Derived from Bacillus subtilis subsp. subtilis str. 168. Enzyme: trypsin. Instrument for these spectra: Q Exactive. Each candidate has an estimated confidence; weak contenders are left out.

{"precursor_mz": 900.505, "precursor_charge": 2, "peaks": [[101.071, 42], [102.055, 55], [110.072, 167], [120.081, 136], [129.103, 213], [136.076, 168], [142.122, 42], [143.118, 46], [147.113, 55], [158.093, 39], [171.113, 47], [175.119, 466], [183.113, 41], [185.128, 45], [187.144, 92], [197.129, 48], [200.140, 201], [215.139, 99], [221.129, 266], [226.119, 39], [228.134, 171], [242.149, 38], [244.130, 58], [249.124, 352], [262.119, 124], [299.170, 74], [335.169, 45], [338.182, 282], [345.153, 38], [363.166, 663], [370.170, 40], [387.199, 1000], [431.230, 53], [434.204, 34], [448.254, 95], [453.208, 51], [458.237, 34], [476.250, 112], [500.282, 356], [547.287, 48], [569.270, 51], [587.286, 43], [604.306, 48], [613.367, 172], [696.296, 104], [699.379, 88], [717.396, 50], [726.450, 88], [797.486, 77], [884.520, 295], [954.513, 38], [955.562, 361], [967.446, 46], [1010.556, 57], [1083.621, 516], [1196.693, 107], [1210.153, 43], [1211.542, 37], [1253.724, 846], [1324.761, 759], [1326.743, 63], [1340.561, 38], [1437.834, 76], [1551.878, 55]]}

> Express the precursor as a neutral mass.
1798.995 Da, i.e. (m/z − 1.00728) × 2.

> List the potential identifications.
TFNIAGLQASAIIIPDR
Chance of being right: 99%
Alternatives: n/a

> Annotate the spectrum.
y(3): 387.199
y(12): 1253.724
y(13): 1324.761
b(3): 363.166
y(10): 1083.621
y(1): 175.119
y(9): 955.562
y(4): 500.282
b(2): 249.124
y(8): 884.520
a(2): 221.129
NI-CO internal: 200.140
y(5): 613.367
NI internal: 228.134
imm(F): 120.081
FN internal: 262.119
b(4): 476.250
y(11): 1196.693
a(4): 448.254
y(6): 726.450
b(7)-H2O: 699.379
y(7): 797.486
y(14): 1437.834
NIA internal: 299.170
y(15): 1551.878
b(7): 717.396
b(5): 547.287
b(6): 604.306
GL internal: 171.113
GL-CO internal: 143.118
a(3): 335.169
IA internal: 185.128
b(6)-NH3: 587.286
imm(Q): 101.071
y(3)-NH3: 370.170
y(1)-NH3: 158.093
b(3)-H2O: 345.153
LQ internal: 242.149
b(4)-H2O: 458.237

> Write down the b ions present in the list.
b2, b3, b4, b5, b6 and b7.

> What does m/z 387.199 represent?
The ion observed at m/z 387.199 is y(3). It represents the last 3 residues (PDR), charge 1+.